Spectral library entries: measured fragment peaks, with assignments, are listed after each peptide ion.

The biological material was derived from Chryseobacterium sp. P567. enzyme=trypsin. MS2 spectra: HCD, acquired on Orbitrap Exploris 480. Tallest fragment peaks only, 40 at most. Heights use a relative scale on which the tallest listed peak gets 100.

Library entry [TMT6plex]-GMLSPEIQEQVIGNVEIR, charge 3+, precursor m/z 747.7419
productMz 110.071 h 6
productMz 120.081 h 10
productMz 136.076 h 11
productMz 158.092 h 6 annotation y1-NH3
productMz 175.119 h 28 annotation y1
productMz 199.108 h 5 annotation int. PE-CO
productMz 202.078 h 37
productMz 227.103 h 17 annotation int. PE
productMz 230.170 h 25 annotation cleaved tag
productMz 240.098 h 13 annotation int. QE-H2O
productMz 241.082 h 9
productMz 242.149 h 10 annotation int. IQ
productMz 248.180 h 5
productMz 258.108 h 18 annotation int. QE
productMz 288.203 h 19 annotation y2
productMz 306.160 h 6
productMz 369.140 h 6
productMz 376.276 h 14
productMz 386.167 h 5 annotation int. QEQ
productMz 417.245 h 6 annotation y3
productMz 418.231 h 9 annotation b2
productMz 468.245 h 6 annotation int. PEIQ
productMz 531.316 h 23 annotation b3
productMz 600.338 h 19 annotation b4-H2O
productMz 618.348 h 63 annotation b4
productMz 630.354 h 8 annotation y5
productMz 687.378 h 49 annotation y6
productMz 695.384 h 9
productMz 731.315 h 7
productMz 800.462 h 65 annotation y7
productMz 816.447 h 17 annotation a6
productMz 844.442 h 100 annotation b6
productMz 899.530 h 28 annotation y8
productMz 929.533 h 7 annotation a7
productMz 957.527 h 33 annotation b7
productMz 1010.562 h 7 annotation y9-NH3
productMz 1027.589 h 17 annotation y9
productMz 1085.583 h 11 annotation b8
productMz 1156.632 h 15 annotation y10
productMz 1214.625 h 8 annotation b9
Probability: 99%

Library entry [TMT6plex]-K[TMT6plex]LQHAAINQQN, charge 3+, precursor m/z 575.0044
productMz 110.071 h 13 annotation immonium H
productMz 133.061 h 15 annotation y1
productMz 158.092 h 5
productMz 175.119 h 57
productMz 189.071 h 5
productMz 202.078 h 47
productMz 226.082 h 6
productMz 227.066 h 8
productMz 230.170 h 10 annotation cleaved tag
productMz 243.108 h 18 annotation y2-H2O
productMz 244.093 h 11 annotation y2-NH3
productMz 271.176 h 14
productMz 288.140 h 18
productMz 322.548 h 17
productMz 345.197 h 9
productMz 346.227 h 28
productMz 369.906 h 29
productMz 373.230 h 8
productMz 387.272 h 100
productMz 398.271 h 7
productMz 401.225 h 7
productMz 414.790 h 15 annotation b3²⁺
productMz 444.266 h 7
productMz 445.616 h 15
productMz 469.321 h 13
productMz 482.626 h 6
productMz 483.318 h 51 annotation b4²⁺
productMz 488.301 h 7
productMz 504.840 h 9
productMz 518.837 h 63 annotation b5²⁺
productMz 540.358 h 10
productMz 554.356 h 97 annotation b6²⁺
productMz 557.311 h 14
productMz 558.310 h 39
productMz 596.900 h 8
productMz 610.897 h 27 annotation b7²⁺
productMz 667.919 h 37 annotation b8²⁺
productMz 676.428 h 5
productMz 731.948 h 10 annotation b9²⁺
productMz 828.570 h 6 annotation b3
Probability: 99%